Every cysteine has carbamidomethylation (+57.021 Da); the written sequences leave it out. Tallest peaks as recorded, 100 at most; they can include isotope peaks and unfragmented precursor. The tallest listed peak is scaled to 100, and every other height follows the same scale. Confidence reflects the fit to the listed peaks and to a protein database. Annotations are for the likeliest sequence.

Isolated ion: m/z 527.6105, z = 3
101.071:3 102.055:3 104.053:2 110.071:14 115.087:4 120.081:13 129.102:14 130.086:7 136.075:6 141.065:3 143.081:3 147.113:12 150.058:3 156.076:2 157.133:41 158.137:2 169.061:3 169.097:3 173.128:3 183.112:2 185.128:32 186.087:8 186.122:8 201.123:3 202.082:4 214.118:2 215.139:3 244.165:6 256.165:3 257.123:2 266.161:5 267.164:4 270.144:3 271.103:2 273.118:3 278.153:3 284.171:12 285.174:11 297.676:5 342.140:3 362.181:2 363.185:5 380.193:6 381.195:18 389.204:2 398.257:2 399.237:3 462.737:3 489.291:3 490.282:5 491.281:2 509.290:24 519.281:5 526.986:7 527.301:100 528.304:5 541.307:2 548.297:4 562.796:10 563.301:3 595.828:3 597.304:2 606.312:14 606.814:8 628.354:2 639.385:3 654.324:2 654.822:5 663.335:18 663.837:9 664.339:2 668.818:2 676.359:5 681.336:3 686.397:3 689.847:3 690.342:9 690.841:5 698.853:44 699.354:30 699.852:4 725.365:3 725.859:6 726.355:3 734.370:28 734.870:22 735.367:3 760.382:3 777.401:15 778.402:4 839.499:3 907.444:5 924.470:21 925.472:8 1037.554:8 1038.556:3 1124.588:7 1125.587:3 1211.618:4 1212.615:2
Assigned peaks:
| m/z | ion |
|---|---|
| 147.113 | y1 +K |
| 278.153 | y2 +M |
| 548.297 | y4 +RN |
| 676.359 | y5 +Q |
| 777.401 | y6 +T |
| 389.204 | y6 2+ |
| 924.470 | y7 +F |
| 462.737 | y7 2+ |
| 1037.554 | y8 +L |
| 519.281 | y8 2+ |
| 1124.588 | y9 +S |
| 562.796 | y9 2+ |
| 1211.618 | y10 +S |
| 606.312 | y10 2+ |
| 663.335 | y11 2+ +N |
| 698.853 | y12 2+ +A |
| 734.370 | y13 2+ +A |
| 185.128 | b2 +LA |
| 256.165 | b3 +A |
| 129.102 | y1-H2O |
| 130.086 | y1-NH3 |
| 760.382 | y6-NH3 |
| 907.444 | y7-NH3 |
| 597.304 | y10-H2O 2+ |
| 654.324 | y11-H2O 2+ |
| 654.822 | y11-NH3 2+ |
| 689.847 | y12-H2O 2+ |
| 690.342 | y12-NH3 2+ |
| 725.365 | y13-H2O 2+ |
| 725.859 | y13-NH3 2+ |
| 157.133 | a2 |
| 115.087 | int. AA-CO |
| 143.081 | int. AA |
| 173.128 | int. SL-CO |
| 183.112 | int. SL-H2O |
| 186.087 | int. AN |
| 201.123 | int. SL |
| 202.082 | int. NS |
| 257.123 | int. AAN |
| 273.118 | int. ANS |
| 101.071 | imm(Q) |
| 104.053 | imm(M) |
| 120.081 | imm(F) |
| 158.137 | a2 M+1 |
| 563.301 | y9 2+ M+1 |
| 606.814 | y10 2+ M+1 |
| 663.837 | y11 2+ M+1 |
| 664.339 | y11 2+ M+2 |
| 690.841 | y12-NH3 2+ M+1 |
| 699.354 | y12 2+ M+1 |
| 699.852 | y12 2+ M+2 |
| 726.355 | y13-NH3 2+ M+1 |
| 734.870 | y13 2+ M+1 |
| 735.367 | y13 2+ M+2 |
| 778.402 | y6 M+1 |
| 925.472 | y7 M+1 |
| 1038.556 | y8 M+1 |
| 1125.587 | y9 M+1 |
| 1212.615 | y10 M+1 |
Best hit: LAANSSLFTQRNMK
Confidence: secure
PTMs: none
Bonds covered: 12 of 13
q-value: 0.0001
Measured neutral mass: 1579.810 Da
Order not shown by the fragments: R11-N12

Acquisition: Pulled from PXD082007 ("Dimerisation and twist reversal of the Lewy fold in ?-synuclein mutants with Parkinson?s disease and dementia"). The sample was obtained from Homo sapiens. Recorded for this sample: material: brain; extract: sarkosyl-insoluble fraction; method: label-free LC-MS/MS, Q Exactive Plus. Protein digestion was performed with trypsin. MS2 fragmentation method: HCD.